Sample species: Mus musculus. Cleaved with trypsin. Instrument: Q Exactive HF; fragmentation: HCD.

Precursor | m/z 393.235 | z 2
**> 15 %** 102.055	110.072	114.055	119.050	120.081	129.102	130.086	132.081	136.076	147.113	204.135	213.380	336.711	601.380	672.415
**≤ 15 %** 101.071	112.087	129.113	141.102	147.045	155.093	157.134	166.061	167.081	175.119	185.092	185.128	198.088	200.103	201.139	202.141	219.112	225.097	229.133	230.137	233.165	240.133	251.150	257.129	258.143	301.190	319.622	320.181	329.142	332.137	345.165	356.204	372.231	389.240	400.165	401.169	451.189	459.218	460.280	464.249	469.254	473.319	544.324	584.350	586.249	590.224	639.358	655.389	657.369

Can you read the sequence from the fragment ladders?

The precursor ion (m/z 393.235, charge 2+) has a neutral mass of 784.455 Da.

y series, C-terminal residue first, counted from water plus a proton (19.018):
y1 147.113: +128.095 = K
y2 204.135: +57.022 = G
y4 473.319: +269.184 = a gap consistent with L/I + R
y5 601.380: +128.061 = Q
y6 672.415: +71.035 = A
Final y -> MH+: 113.05 = A with the terminal +42.01

We read the b series from the N-terminus, starting from a proton (1.007):
b1 114.055: +113.048 = A with the terminal +42.01
b2 185.092: +71.037 = A
b4 469.254: +284.162 = a gap consistent with Q + R
b6 639.358: +170.104 = a gap consistent with A + V, or G + L/I
From the final b ion to the full peptide (MH+, water subtracted): 128.09 = K

b 469.254 plus y 473.319 differs from the neutral mass plus two protons by 156.10 = R
b 469.254 plus y 204.135 differs from the neutral mass plus two protons by 113.08 = L/I

The matched sequence, (+42.01)-AAQRLGK, has a theoretical mass of 784.456 Da. These steps cannot tell L from I.

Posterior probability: 99%
Fragment ions:
  129.10 y1-H2O+
  147.11 y1+
  130.09 y1-NH3+
  672.42 y6+
  336.71 y6++
  601.38 y5+
  114.06 b1+
  204.14 y2+
  469.25 b4+
  101.07 imm(Q)
  639.36 b6+
  473.32 y4+
  185.09 b2+
  584.35 y5-NH3+
  129.11 imm(R)
  356.20 AQR internal
  655.39 y6-NH3+
  301.19 y5++
  112.09 imm(R-NH3)
  320.18 b6++
  167.08 b2-H2O+